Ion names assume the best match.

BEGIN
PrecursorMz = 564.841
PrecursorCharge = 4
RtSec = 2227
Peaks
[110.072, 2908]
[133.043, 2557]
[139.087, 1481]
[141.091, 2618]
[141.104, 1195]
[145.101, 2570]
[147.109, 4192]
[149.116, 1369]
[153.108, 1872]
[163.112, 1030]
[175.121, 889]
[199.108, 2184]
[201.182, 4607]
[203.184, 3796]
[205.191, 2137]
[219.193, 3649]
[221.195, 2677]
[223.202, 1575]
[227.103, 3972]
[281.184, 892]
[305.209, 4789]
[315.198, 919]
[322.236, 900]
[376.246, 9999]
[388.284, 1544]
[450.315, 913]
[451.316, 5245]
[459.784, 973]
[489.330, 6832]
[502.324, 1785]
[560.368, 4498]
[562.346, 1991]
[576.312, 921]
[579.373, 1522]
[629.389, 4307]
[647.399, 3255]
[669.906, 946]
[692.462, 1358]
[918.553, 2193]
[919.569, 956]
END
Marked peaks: 451.316 y1 +K[iTRAQ8plex] | 579.373 y2 +Q | 692.462 y3 +L | 918.553 y5 +PE | 459.784 y5++ | 376.246 b1 +[iTRAQ8plex]-A | 489.330 b2 +L | 560.368 b3 +A | 647.399 b4 +S | 669.906 b7++ +VC[Carbamidomethyl]K[iTRAQ8plex] | 562.346 y2-NH3 | 629.389 b4-H2O | 199.108 int PE-CO | 227.103 int PE | 133.043 immonium C(cam) | 305.209 cleaved tag
Peptide: [iTRAQ8plex]-ALASVC[Carbamidomethyl]K[iTRAQ8plex]PELQK[iTRAQ8plex] (confidence 99%)
Monoisotopic mass: 2255.3440 Da
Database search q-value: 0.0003
Observed mass: 2255.335 Da
Residues the ladder does not order: V5-K7, P8-E9

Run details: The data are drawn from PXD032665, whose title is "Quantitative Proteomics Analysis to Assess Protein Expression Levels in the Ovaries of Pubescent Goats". The biological source of the sample is Capra hircus. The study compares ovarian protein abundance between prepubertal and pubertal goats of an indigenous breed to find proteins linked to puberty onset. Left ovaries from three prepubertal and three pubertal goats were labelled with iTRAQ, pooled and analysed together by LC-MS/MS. Sample details: strain: Anhui white goat; material: ovary; itraq mix: prepubertal and pubertal ovaries. Cleavage enzyme: trypsin. Note that the instrument was Q Exactive HF.